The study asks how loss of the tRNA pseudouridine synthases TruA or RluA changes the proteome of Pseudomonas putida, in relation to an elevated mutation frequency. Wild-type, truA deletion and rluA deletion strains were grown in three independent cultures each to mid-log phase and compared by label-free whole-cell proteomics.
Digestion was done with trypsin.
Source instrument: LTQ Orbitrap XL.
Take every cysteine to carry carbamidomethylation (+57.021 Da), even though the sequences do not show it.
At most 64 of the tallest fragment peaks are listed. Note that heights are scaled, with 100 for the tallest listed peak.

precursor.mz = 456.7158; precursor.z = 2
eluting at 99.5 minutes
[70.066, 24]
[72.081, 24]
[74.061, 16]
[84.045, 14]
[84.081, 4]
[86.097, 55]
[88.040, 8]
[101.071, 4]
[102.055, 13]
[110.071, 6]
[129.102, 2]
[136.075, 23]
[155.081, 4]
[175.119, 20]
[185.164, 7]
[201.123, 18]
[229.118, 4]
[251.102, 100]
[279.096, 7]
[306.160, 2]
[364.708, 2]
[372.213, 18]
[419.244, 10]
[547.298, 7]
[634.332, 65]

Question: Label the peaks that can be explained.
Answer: 84.05 [immonium Q-17] | 86.10 [immonium L/I] | 88.04 [a1] | 101.07 [immonium Q] | 136.08 [immonium Y] | 175.12 [y1] | 251.10 [a2] | 279.10 [b2] | 306.16 [y2] | 419.24 [y3] | 547.30 [y4] | 634.33 [y5]

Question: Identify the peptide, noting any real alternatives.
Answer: DYSQLMR, firm, 99%

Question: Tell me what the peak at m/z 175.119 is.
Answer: m/z 175.119 is y1: the last residue (R), charge 1+.

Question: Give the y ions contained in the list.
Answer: y1, y2, y3, y4 and y5.

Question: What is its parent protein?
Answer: RNA polymerase sigma-54 factor (rpoN, P0A171), residues 251 to 257.

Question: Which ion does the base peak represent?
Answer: The identity of the m/z 251.102 peak is a2: the first 2 residues (DY), charge 1+, minus CO.